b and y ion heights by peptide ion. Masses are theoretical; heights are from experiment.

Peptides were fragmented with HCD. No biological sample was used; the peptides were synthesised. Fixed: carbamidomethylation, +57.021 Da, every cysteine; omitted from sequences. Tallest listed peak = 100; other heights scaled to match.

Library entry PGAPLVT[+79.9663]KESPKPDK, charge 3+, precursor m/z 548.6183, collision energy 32
147.11 | 58 y1
155.08 | 70 b2
226.12 | 70 b3
262.14 | 9 y2
323.17 | 20 b4
359.19 | 53 y3
436.26 | 37 b5
535.32 | 17 b6
584.34 | 29 y5
643.33 | 13 b12++
671.37 | 100 y6
709.87 | 32 y12++
749.37 | 11 b14++
773.90 | 23 y14++
800.41 | 47 y7

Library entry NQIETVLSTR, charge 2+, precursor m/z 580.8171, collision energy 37
175.12 | 21 y1
243.11 | 66 b2
276.17 | 6 y2
356.19 | 12 b3
363.20 | 19 y3
476.28 | 31 y4
575.35 | 21 y5
676.40 | 57 y6
805.44 | 100 y7
918.53 | 86 y8

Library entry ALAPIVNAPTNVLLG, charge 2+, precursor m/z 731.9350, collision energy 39
185.13 | 100 b2
189.12 | 50 y2
256.17 | 31 b3
302.21 | 3 y3
353.22 | 14 b4
466.30 | 12 b5
565.37 | 20 b6
679.41 | 16 b7
750.45 | 40 b8
1062.59 | 13 b11
1161.66 | 8 b12

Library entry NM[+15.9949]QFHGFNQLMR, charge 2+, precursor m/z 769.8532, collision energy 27
175.12 | 27 y1
262.09 | 32 b2
306.16 | 10 y2
390.14 | 24 b3
501.75 | 24 y8++
537.21 | 16 b4
560.74 | 10 b9++
639.31 | 25 y10++
661.35 | 13 y5
674.27 | 27 b5
712.83 | 25 y11++
808.41 | 16 y6
865.43 | 100 y7
1002.49 | 98 y8
1149.56 | 52 y9
1233.55 | 11 b10
1277.62 | 25 y10
1364.59 | 8 b11

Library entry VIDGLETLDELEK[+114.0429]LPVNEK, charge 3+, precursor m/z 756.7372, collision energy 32
147.11 | 4 y1
213.16 | 24 b2
276.16 | 4 y2
328.19 | 6 b3
385.21 | 9 b4
390.20 | 18 y3
471.27 | 1 y7++
489.27 | 3 y4
498.29 | 2 b5
586.32 | 100 y5
592.34 | 1 y9++
627.33 | 1 b6
699.40 | 27 y6
714.37 | 3 y11++
728.38 | 2 b7
770.91 | 2 y12++
821.44 | 4 y13++
941.54 | 13 y7
956.49 | 2 b9
971.01 | 3 y16++
1028.53 | 8 y17++
1070.58 | 15 y8
1085.07 | 1 y18++
1085.54 | 2 b10
1183.67 | 8 y9
1312.71 | 6 y10
1427.74 | 14 y11
1540.82 | 4 y12
1641.87 | 3 y13

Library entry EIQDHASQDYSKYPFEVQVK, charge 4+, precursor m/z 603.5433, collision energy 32
147.11 | 15 y1
237.16 | 2 y4++
243.13 | 7 b2
246.18 | 15 y2
374.24 | 14 y3
423.74 | 35 y7++
463.25 | 1 y11+++
468.21 | 1 b12+++
473.31 | 27 y4
505.27 | 12 y8++
569.32 | 7 y9++
602.35 | 33 y5
612.83 | 15 y10++
623.28 | 1 b5
642.65 | 3 y16+++
680.99 | 6 y17+++
694.37 | 16 y11++
723.68 | 4 y18+++
749.42 | 18 y6
751.88 | 20 y12++
761.37 | 2 y19+++
781.35 | 4 b7
815.91 | 3 y13++
831.87 | 1 b14++
846.47 | 100 y7
859.43 | 5 y14++
894.94 | 5 y15++
963.47 | 2 y16++
1009.54 | 30 y8
1024.43 | 1 b9
1137.63 | 3 y9
1224.66 | 2 y10

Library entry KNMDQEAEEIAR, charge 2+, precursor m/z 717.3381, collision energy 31
175.12 | 46 y1
243.15 | 21 b2
246.16 | 22 y2
359.24 | 25 y3
374.19 | 18 b3
488.28 | 26 y4
489.21 | 42 b4
617.33 | 24 y5
688.36 | 67 y6
746.31 | 8 b6
817.41 | 56 y7
945.46 | 82 y8
1060.49 | 75 y9
1075.44 | 6 b9
1191.53 | 85 y10
1305.57 | 100 y11

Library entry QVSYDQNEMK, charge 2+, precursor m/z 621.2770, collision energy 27
147.11 | 16 y1
228.13 | 22 b2
278.15 | 19 y2
315.17 | 4 b3
407.20 | 5 y3
464.20 | 10 y7++
507.71 | 10 y8++
521.24 | 13 y4
557.25 | 1 y9++
649.30 | 22 y5
721.32 | 1 b6
764.32 | 61 y6
835.36 | 1 b7
927.39 | 22 y7
964.40 | 2 b8
1014.42 | 100 y8
1113.49 | 4 y9